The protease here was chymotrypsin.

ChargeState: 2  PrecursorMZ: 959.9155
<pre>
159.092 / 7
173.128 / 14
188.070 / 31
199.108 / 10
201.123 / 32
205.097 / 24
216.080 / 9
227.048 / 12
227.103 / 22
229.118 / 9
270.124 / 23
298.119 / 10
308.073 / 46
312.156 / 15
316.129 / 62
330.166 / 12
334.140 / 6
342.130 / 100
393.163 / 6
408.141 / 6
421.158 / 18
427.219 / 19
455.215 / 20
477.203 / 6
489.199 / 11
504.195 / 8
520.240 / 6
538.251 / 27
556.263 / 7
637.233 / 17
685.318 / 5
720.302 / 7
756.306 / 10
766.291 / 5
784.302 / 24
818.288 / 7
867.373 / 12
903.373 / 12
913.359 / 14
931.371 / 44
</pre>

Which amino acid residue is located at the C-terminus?
Residue: tryptophan (W).

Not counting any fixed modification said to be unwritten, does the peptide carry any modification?
Yes, record carbamidomethylation on C1 and oxidation on M2.

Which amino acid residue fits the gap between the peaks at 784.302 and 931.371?
Observed 147.069, residue mass 147.068, matched to phenylalanine (F).

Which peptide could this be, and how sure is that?
C(cam)M(ox)ITDFFPEDITVEW
P(correct): 99%

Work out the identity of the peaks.
| m/z | ion |
|---|---|
| 159.092 | imm. W |
| 205.097 | y1 |
| 308.073 | b2 |
| 312.156 | ITD-H2O internal |
| 316.129 | y2-H2O |
| 330.166 | ITD internal |
| 334.140 | y2 |
| 342.130 | PED internal |
| 393.163 | a3 |
| 421.158 | b3 |
| 455.215 | PEDI internal |
| 477.203 | M(ox)ITD internal |
| 489.199 | FPED internal |
| 504.195 | b4-H2O |
| 556.263 | PEDIT internal |
| 637.233 | b5 |
| 720.302 | b6-CH4SO |
| 756.306 | a6 |
| 766.291 | b6-H2O |
| 784.302 | b6 |
| 867.373 | b7-CH4SO |
| 903.373 | a7 |
| 913.359 | b7-H2O |
| 931.371 | b7 |

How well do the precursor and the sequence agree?
A theoretical m/z of 959.9155 puts the error at 0.0 ppm.

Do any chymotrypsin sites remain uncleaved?
missed=1; after F6.

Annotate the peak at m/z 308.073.
The ion at m/z 308.073 is b2, corresponding to the first 2 residues (CM), charge 1+.

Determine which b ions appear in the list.
b2, b3, b5, b6 and b7.